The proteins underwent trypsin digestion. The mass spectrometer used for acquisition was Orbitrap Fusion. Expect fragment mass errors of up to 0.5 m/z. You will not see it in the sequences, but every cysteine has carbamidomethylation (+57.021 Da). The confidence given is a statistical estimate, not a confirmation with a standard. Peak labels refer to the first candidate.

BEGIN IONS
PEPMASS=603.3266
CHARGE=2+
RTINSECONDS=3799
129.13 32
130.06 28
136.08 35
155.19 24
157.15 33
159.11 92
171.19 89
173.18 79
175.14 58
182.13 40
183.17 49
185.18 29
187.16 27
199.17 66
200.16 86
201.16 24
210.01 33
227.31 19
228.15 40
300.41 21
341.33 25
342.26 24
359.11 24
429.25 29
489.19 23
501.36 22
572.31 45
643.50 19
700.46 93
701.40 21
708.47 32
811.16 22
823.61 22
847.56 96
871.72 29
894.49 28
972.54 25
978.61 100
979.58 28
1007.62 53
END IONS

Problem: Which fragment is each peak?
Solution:
m/z 175.14: y1 +R
m/z 501.36: y5
m/z 572.31: y6 +A
m/z 643.50: y7 +A
m/z 700.46: y8 +G
m/z 847.56: y9 +F
m/z 978.61: y10 +M
m/z 228.15: b2 +QV
m/z 157.15: y1-H2O
m/z 489.19: b4-NH3
m/z 200.16: a2
m/z 341.33: y3-H2O or b3-H2O
m/z 359.11: b3 or y3
m/z 701.40: y8 iso1
m/z 979.58: y10 iso1

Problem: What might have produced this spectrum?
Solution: QVMFGAAAAALR
Chance of being right: 0.99
Runners-up: none found

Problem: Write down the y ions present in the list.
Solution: y1, y5, y6, y7, y8, y9 and y10.